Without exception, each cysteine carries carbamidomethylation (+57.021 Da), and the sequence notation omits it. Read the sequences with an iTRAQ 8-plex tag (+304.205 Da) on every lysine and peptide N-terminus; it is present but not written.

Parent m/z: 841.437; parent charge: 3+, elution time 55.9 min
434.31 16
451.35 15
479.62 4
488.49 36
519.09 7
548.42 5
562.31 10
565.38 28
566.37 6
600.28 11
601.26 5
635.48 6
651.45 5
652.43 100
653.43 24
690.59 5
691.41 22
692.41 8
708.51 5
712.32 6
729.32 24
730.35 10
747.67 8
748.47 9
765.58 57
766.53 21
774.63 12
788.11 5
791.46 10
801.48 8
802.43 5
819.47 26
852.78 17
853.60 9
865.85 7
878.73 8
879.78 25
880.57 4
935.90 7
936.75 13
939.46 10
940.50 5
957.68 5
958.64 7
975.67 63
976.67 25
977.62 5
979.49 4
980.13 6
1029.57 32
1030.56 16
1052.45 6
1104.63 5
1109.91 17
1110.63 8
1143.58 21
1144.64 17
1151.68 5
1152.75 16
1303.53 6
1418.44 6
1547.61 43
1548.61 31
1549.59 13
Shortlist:
- EQEQPLNCDEPILSNK - firm
Modifications: only the fixed ones
Molecular formula: C93[13C]14H176N28[15N]2O37S
Calculated monoisotopic mass: 2521.2944 Da
Cleavages seen: 14 of 15
Cleavage: one end was not made by the enzyme
Stretches of unproven order: P5-L6
Explained peaks:
434.31 16 b(1)
451.35 15 y(1)
479.62 4 ?
488.49 36 y(6)^2
519.09 7 ?
548.42 5 y(2)-NH3
562.31 10 b(2)
565.38 28 y(2)
566.37 6 y(2) M+1
600.28 11 ?
601.26 5 ?
635.48 6 y(3)-NH3
651.45 5 ?
652.43 100 y(3)
653.43 24 y(3) M+1
690.59 5 y(9)^2
691.41 22 b(3)
692.41 8 b(3) M+1
708.51 5 ?
712.32 6 ?
729.32 24 ?
730.35 10 ?
747.67 8 y(10)^2
748.47 9 y(4)-NH3
765.58 57 y(4)
766.53 21 y(4) M+1
774.63 12 b(10)^2
788.11 5 ?
791.46 10 a(4)
801.48 8 b(4)-H2O
802.43 5 ?
819.47 26 b(4)
852.78 17 y(12)^2
853.60 9 ?
865.85 7 ?
878.73 8 y(5)
879.78 25 b(12)^2
880.57 4 ?
935.90 7 b(13)^2
936.75 13 ?
939.46 10 ?
940.50 5 ?
957.68 5 y(6)-H2O
958.64 7 y(6)-NH3
975.67 63 y(6)
976.67 25 y(6) M+1
977.62 5 ?
979.49 4 b(14)^2
980.13 6 ?
1029.57 32 b(6)
1030.56 16 b(6) M+1
1052.45 6 ?
1104.63 5 y(7)
1109.91 17 ?
1110.63 8 ?
1143.58 21 b(7)
1144.64 17 b(7) M+1
1151.68 5 ?
1152.75 16 ?
1303.53 6 b(8)
1418.44 6 ?
1547.61 43 b(10)
1548.61 31 b(10) M+1
1549.59 13 ?

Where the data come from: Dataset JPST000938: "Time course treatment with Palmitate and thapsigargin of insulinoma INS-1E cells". The sample was sourced from Rattus rattus. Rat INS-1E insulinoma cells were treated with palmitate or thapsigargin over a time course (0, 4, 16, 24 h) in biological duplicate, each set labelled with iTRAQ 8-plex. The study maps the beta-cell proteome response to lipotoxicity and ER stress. Experimental condition: material: INS-1E insulinoma cells; strain: INS-1E. The proteins underwent trypsin digestion. Note that the data were acquired on LTQ Orbitrap Velos with CID fragmentation. Expect fragment mass errors of up to 0.5 m/z.